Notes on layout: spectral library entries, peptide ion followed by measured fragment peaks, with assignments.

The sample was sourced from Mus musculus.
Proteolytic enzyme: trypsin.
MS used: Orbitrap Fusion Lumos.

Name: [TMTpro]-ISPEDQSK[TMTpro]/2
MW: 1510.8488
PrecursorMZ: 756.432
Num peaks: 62
111.224 37
125.427 43
138.907 42
143.317 42
169.922 47
173.149 73
175.118 82
191.518 50
230.169 505
232.176 149
237.755 53
248.193 57
305.213 747 tag ion
320.225 62
321.208 372
330.209 190
336.218 57
388.286 146
390.302 680 a1
408.077 62
418.297 999 b1
422.284 66
429.157 57 int SPED
446.185 66
447.761 57
451.318 435 y1
461.899 62
468.792 61
474.749 55
477.332 111 a2
505.329 625 b2
538.350 344 y2
649.380 211 y3-NH3
666.407 527 y3
668.903 153
692.427 65
694.583 62
723.330 333
731.420 135 b4
731.627 57
738.421 101
781.434 237 y4
846.448 517 b5
852.415 87
865.402 87
919.422 85
928.489 66
934.435 67
938.446 91
974.506 158 b6
989.520 67 y6-H2O
1007.527 773 y6
1061.547 79 b7
1090.546 63
1094.558 751 y7
1207.647 133
1282.690 159
1333.691 95
1337.712 85
1338.718 170
1350.710 202
1351.712 689
Posterior probability: 99%

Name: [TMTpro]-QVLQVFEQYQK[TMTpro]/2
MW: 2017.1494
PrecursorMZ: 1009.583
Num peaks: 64
110.071 57
120.080 45 imm(F)
136.075 56 imm(Y)
138.055 42
173.149 32
179.169 33
188.087 32
200.786 28
230.170 355
242.149 55 int LQ
242.792 34
292.129 32 int QY
298.036 32
305.213 360 tag ion
319.192 40
322.239 33
341.218 86 int VLQ
377.185 39
379.372 36
388.287 164
405.278 158 a1
433.272 999 b1
451.319 582 y1
504.346 196 a2
532.341 644 b2
555.181 37
561.371 37 y2-H2O
562.352 123 y2-NH3
579.377 279 y2
617.430 71 a3
645.424 506 b3
662.450 49
696.332 40
742.440 254 y3
745.492 67 a4
773.483 725 b4
853.476 67 y4-NH3
870.498 210 y4
872.548 308 b5
982.531 49
991.489 42
992.632 54
999.538 112 y5
1001.080 37
1001.567 82
1019.617 115 b6
1146.609 225 y6
1148.649 145
1165.693 41
1201.595 41
1245.676 73 y7
1276.713 89 b8
1308.645 36
1356.733 41
1357.711 49
1374.741 105
1439.770 49 b9
1440.781 106
1487.822 72
1586.888 105
1789.980 47
1840.995 55
1846.009 63
1858.007 100
Posterior probability: 99%

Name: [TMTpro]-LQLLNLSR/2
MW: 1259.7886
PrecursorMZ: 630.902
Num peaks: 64
136.076 38
159.428 35
162.635 41
163.355 35
172.218 37
175.118 161 y1
178.299 36
204.353 46
214.118 47
216.097 94
228.134 88
230.169 148
233.655 43
240.134 47
262.150 63 y2
273.119 80
274.654 56
283.166 69
305.214 89 tag ion
321.209 56
323.225 49
333.173 148
338.681 49
355.234 49
395.224 52
418.298 166 b1
420.241 60
441.657 42
445.024 44
451.319 113
458.746 46
472.254 79 y4-NH3
484.617 45
491.279 85
518.323 115
546.354 147 b2
565.328 62
593.392 84
622.394 68 p-NH3^2+
648.363 76
659.440 131 b3
674.566 45
676.357 416
697.301 43
715.440 83 y6
744.532 46 a4
772.521 64 b4
789.441 60
790.445 127
843.503 118 y7
876.466 50
886.561 101 b5
933.501 81
967.441 42
999.648 59 b6
1029.626 52
1031.632 71
1084.635 60
1086.649 57
1099.656 404
1100.656 999
1103.669 563
1129.663 55
1132.663 56
Posterior probability: 99%